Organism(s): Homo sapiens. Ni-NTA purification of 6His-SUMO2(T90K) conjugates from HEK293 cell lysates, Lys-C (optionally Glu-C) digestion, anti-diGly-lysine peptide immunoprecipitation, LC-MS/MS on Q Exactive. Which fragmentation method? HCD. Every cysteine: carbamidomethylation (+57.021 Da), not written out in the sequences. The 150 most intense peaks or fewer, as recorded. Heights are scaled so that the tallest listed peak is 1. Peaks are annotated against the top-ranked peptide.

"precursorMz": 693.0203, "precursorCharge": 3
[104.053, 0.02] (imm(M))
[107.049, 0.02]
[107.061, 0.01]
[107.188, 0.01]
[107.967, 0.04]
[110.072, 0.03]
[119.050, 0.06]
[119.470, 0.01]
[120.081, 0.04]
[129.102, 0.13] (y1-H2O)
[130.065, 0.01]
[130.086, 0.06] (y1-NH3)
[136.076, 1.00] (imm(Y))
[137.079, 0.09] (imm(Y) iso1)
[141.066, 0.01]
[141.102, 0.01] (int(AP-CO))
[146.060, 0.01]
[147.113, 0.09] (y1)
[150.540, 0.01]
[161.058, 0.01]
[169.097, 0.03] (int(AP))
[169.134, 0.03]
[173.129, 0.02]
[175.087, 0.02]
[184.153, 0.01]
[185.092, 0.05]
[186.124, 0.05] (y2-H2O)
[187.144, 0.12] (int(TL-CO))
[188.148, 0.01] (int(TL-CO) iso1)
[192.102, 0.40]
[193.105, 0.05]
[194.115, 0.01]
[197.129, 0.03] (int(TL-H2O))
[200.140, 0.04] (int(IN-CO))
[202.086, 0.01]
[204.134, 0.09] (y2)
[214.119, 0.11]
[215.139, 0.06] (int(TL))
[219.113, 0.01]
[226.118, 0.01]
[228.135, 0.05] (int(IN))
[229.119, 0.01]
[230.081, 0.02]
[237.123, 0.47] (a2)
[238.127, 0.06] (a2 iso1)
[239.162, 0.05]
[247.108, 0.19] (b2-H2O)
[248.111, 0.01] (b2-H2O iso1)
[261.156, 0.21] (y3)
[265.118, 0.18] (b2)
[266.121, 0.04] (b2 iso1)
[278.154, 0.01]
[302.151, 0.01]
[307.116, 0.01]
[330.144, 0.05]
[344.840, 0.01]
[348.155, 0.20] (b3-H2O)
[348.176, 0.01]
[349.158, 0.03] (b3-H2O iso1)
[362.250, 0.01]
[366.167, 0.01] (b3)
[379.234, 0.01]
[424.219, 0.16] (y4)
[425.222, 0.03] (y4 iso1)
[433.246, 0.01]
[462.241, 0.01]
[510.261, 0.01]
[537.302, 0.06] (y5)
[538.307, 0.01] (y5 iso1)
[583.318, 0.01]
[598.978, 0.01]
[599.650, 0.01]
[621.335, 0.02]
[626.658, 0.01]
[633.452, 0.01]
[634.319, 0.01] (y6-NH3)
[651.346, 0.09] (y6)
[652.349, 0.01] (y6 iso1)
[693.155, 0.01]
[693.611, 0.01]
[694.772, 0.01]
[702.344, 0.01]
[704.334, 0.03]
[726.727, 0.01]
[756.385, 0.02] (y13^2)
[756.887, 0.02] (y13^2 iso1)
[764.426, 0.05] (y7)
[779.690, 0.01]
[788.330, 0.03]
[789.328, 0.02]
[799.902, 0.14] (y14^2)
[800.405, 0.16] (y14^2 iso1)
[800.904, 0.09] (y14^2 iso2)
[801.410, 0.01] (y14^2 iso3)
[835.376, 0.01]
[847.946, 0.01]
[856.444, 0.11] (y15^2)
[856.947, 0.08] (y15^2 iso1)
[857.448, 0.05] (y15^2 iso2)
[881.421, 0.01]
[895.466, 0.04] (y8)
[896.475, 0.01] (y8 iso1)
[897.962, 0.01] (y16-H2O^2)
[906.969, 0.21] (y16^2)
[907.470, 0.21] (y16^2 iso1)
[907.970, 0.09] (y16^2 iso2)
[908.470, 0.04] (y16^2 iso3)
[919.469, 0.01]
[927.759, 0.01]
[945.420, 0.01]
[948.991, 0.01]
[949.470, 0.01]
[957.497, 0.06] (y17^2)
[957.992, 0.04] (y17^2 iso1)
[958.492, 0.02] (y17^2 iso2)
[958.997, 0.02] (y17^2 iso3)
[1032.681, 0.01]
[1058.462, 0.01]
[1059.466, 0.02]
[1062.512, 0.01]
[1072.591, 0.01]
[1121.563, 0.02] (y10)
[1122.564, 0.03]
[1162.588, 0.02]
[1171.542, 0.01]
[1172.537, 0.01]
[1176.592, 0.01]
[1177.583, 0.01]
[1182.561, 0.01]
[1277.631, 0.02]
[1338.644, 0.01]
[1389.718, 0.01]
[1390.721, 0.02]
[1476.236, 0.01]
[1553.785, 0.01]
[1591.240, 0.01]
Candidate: YTTLSYRAPEMINLYGGK (99%)
Modifications: none
Elemental formula: C94H145N23O28S
Precursor error: +2.0 ppm
Explained intensity: 74%
Protein's organism: Homo sapiens
Observed mass: 2076.039 Da